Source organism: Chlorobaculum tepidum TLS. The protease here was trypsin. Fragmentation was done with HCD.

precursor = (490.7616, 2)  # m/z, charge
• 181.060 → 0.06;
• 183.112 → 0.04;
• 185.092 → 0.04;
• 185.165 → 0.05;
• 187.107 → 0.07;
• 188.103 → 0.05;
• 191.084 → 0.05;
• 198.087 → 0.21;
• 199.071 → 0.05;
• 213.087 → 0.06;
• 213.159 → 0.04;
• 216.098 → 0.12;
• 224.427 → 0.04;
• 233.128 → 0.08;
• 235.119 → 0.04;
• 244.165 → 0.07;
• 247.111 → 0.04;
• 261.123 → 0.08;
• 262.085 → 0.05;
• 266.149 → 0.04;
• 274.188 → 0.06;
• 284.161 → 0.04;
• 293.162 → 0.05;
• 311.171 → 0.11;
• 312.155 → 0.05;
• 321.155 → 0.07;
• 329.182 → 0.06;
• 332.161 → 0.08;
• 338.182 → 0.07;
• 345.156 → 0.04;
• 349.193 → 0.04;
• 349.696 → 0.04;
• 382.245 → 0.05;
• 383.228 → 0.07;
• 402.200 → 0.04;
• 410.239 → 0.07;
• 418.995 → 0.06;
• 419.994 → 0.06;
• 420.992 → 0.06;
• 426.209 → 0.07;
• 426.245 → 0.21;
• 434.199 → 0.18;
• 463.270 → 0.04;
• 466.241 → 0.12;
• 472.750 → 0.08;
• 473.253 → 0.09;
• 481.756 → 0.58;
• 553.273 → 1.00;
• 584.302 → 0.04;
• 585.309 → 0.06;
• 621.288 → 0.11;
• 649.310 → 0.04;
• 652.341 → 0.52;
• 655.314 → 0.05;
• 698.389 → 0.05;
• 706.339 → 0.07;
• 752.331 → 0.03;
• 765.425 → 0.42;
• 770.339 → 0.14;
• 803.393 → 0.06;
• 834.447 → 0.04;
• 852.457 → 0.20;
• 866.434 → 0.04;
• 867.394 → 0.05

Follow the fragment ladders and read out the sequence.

At charge 2+, a precursor m/z of 490.7616 gives a neutral mass of 979.509 Da.

In the y series, reading runs from the C-terminus and begins at water plus a proton (19.018):
y2 338.182: +319.164 = tentatively R + Y, order unknown
y3 466.241: +128.059 = Q
y4 553.273: +87.032 = S
y5 652.341: +99.068 = V
y6 765.425: +113.084 = L/I
y7 852.457: +87.032 = S
From the last y ion to the whole peptide (MH+): 128.06 = Q

We read the b series from the N-terminus, starting from a proton (1.007):
b2 216.098: +215.091 = tentatively N + T, or Q + S, order unknown
b3 329.182: +113.084 = L/I

These singly charged ions give only part of the sequence: QSLVSQ(319.164 Da). L stands for leucine or isoleucine, which have the same mass.

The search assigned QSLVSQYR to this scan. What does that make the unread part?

319.164: YR, 319.164 by calculation
Its calculated mass is 979.509 Da, and the precursor gives 979.509.

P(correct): 99%
Fragment assignments:
- 185.17: internal LV-CO
- 187.11: internal VS
- 188.10: a2
- 198.09: b2-H2O
- 199.07: b2-NH3
- 213.16: internal LV
- 216.10: b2
- 311.17: b3-H2O
- 312.16: b3-NH3
- 321.16: y2-NH3
- 329.18: b3
- 338.18: y2
- 410.24: b4-H2O
- 466.24: y3
- 481.76: precursor-H2O^2
- 553.27: y4
- 652.34: y5
- 765.43: y6
- 834.45: y7-H2O
- 852.46: y7